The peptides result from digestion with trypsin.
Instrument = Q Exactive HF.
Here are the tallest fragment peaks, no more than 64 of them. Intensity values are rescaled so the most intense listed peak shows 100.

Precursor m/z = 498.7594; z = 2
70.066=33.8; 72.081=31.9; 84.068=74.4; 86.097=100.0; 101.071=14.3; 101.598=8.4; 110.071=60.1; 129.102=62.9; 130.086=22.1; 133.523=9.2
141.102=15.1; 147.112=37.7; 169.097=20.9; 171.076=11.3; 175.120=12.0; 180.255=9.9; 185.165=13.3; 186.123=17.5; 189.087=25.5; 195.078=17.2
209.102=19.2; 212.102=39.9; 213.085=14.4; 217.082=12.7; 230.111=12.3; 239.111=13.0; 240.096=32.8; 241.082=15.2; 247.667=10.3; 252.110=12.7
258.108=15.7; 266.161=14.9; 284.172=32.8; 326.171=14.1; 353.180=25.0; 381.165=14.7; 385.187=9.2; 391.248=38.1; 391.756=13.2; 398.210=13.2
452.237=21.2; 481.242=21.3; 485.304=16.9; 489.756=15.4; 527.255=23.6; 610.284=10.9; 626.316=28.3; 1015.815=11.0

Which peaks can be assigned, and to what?
y1	147.112
y2	284.172
y3	398.210
y4	527.255
y5	626.316
b2	258.108
y1-H2O	129.102
y1-NH3	130.086
y2-H2O	266.161
b2-H2O	240.096
b2-NH3	241.082
b3-H2O	353.180
a1	101.071
a2	230.111
prec-H2O++	489.756
internal-NH	252.110
imm. V	72.081
imm. L/I	86.097
imm. H	110.071

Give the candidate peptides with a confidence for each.
QEIVENHK
Posterior probability: 99%
Alternatives: none

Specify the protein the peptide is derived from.
site-specific DNA-methyltransferase (adenine-specific) (SPD_0782, A0A0H2ZMF0, Streptococcus pneumoniae), residues 349 to 356.